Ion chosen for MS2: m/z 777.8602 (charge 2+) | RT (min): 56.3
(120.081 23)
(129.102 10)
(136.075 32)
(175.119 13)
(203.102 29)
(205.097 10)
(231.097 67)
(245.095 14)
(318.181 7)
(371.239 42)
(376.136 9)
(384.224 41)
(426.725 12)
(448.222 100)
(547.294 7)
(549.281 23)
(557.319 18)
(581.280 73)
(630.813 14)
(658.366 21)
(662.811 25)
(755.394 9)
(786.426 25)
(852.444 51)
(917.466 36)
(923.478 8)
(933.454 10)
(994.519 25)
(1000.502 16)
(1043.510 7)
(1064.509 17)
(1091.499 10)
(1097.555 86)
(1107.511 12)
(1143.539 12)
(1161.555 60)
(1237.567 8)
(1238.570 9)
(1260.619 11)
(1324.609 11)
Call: TEYPM[+15.9949]MQTWPVR 0.80 or TEYPMM[+15.9949]QTWPVR 0.20
The doubt is over which residue is modified.
Source protein: V-type proton ATPase catalytic subunit A (SMACR_07533, A0A8S8ZUJ3)
Organism: Sordaria macrospora
Precursor neutral mass: 1553.706 Da
Fragment assignments (best match):
- y1, 175.119
- y3, 371.239
- y4, 557.319
- y5, 658.366
- y6, 786.426
- y7, 917.466
- y8, 1064.509
- y9, 1161.555
- y9++, 581.280
- y10, 1324.609
- y10++, 662.811
- b2, 231.097
- y8-CH4SO, 1000.502
- y9-CH4SO, 1097.555
- y9-H2O, 1143.539
- y9-CH4SO++, 549.281
- y10-CH4SO, 1260.619
- y10-CH4SO++, 630.813
- a2, 203.102
- PM[+15.9949] internal, 245.095
- PM[+15.9949]M internal, 376.136
- immonium Y, 136.075

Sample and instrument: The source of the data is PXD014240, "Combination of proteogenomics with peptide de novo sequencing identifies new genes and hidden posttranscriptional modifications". organism=Sordaria macrospora. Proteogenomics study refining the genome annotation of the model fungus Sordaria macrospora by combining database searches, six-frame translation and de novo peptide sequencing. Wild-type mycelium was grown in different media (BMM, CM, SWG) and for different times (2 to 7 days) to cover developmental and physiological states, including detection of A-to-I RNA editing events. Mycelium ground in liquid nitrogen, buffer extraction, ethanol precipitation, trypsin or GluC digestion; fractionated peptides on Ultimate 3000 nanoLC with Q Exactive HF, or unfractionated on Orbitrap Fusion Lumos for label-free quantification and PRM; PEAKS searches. Recorded for this sample: strain: R19027 (wild type); genotype: wild type; genome: PRJNA391581; material: mycelium; time: 7 days; medium: BMM liquid medium; method: trypsin digestion, pH 8. Proteolysis: trypsin.